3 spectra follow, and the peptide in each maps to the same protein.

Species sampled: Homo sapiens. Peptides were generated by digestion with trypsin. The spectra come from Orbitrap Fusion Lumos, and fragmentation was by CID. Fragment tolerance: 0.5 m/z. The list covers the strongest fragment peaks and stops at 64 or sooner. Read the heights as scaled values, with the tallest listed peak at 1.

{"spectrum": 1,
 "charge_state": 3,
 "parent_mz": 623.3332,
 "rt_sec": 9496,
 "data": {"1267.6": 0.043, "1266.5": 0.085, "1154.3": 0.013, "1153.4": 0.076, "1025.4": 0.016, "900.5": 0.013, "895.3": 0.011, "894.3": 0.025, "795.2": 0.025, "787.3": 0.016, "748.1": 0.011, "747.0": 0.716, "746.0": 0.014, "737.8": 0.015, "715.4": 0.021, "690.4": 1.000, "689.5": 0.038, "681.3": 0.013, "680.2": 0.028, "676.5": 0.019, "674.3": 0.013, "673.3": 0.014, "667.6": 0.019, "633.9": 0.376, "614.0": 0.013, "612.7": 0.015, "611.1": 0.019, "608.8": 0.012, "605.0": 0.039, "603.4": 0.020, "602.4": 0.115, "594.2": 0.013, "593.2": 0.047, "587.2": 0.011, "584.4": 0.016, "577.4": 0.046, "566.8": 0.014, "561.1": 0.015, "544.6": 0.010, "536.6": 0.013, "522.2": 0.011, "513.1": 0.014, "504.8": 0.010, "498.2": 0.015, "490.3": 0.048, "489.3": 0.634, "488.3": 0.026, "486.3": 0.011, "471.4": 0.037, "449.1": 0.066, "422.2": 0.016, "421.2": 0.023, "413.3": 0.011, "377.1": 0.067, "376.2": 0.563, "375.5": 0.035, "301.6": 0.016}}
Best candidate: FMQDASDVMQLLLK[+229.1629] [very high]
Fragment assignments: 376.2 is y1, 489.3 is y2, 602.4 is y3, 715.4 is y4, 593.2 is b5, 680.2 is b6, 795.2 is b7, 894.3 is b8, 1025.4 is b9, 1153.4 is b10, 577.4 is b10++, 1266.5 is b11, 633.9 is b11++, 690.4 is b12++, 747.0 is b13++, 471.4 is y2-H2O, 377.1 is y1 13C, 490.3 is y2 13C, 594.2 is b5 13C, 603.4 is y3 13C, 681.3 is b6 13C, 895.3 is b8 13C, 1154.3 is b10 13C, 1267.6 is b11 13C

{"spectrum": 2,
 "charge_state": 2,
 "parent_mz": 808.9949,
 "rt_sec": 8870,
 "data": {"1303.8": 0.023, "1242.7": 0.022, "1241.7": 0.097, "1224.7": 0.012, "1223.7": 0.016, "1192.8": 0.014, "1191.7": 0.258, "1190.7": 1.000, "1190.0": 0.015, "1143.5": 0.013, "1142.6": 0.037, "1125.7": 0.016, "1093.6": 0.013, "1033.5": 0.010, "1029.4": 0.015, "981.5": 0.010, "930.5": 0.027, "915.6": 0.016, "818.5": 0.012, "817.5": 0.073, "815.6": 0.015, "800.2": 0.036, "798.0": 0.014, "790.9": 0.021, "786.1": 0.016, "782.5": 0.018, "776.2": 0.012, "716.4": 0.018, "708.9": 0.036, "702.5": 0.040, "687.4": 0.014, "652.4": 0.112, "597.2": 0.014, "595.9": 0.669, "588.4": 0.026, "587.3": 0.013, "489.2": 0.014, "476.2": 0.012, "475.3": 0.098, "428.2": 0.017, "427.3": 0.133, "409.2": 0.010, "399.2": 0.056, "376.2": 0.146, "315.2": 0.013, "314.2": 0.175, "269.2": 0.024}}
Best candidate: SLLIPYLDNLVK[+229.1629] [very high]
Fragment assignments: 376.2 is y1, 475.3 is y2, 588.4 is y3, 702.5 is y4, 817.5 is y5, 930.5 is y6, 1190.7 is y8, 595.9 is y8++, 1303.8 is y9, 652.4 is y9++, 708.9 is y10++, 314.2 is b3, 427.3 is b4, 687.4 is b6, 1142.6 is b10, 1241.7 is b11, 399.2 is a4, 800.2 is parent-H2O++, 428.2 is b4 13C, 476.2 is y2 13C, 818.5 is y5 13C, 1143.5 is b10 13C, 1191.7 is y8 13C, 1242.7 is b11 13C

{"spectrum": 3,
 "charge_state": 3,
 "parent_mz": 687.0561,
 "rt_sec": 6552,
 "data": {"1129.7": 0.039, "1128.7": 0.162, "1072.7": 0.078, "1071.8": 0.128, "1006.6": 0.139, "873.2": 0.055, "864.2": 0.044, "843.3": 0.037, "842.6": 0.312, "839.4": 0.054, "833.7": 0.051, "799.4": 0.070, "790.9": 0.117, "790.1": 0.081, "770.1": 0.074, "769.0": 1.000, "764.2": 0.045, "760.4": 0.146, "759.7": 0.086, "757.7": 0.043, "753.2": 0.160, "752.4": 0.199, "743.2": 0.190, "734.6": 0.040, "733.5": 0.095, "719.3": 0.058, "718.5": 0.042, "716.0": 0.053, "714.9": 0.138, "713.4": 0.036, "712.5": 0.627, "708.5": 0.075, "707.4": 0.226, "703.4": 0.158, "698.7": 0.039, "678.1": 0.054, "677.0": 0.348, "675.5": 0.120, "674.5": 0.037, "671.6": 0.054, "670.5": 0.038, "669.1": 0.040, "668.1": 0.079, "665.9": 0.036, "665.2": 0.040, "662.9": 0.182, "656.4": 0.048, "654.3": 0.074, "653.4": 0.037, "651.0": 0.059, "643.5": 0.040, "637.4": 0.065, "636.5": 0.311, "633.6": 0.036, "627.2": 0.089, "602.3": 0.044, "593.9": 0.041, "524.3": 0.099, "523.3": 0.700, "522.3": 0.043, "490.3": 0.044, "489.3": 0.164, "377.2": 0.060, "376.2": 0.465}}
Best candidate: ATAAFILANEHNVALFK[+229.1629] [very high]
Fragment assignments: 376.2 is y1, 523.3 is y2, 636.5 is y3, 707.4 is y4, 593.9 is y8++, 651.0 is y9++, 743.2 is y11++, 799.4 is y12++, 627.2 is b12++, 677.0 is b13++, 712.5 is b14++, 769.0 is b15++, 842.6 is b16++, 703.4 is b14-H2O++, 790.9 is y12-NH3++ or y12-H2O++, 377.2 is y1 13C, 524.3 is y2 13C, 637.4 is y3 13C, 708.5 is y4 13C

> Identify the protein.
Importin-5 (IPO5, O00410).

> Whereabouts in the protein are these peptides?
ATAAFILANEHNVALFK (196-212), SLLIPYLDNLVK (476-487), FMQDASDVMQLLLK (573-586).

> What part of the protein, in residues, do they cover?
4% coverage, from 43 of 1097 residues.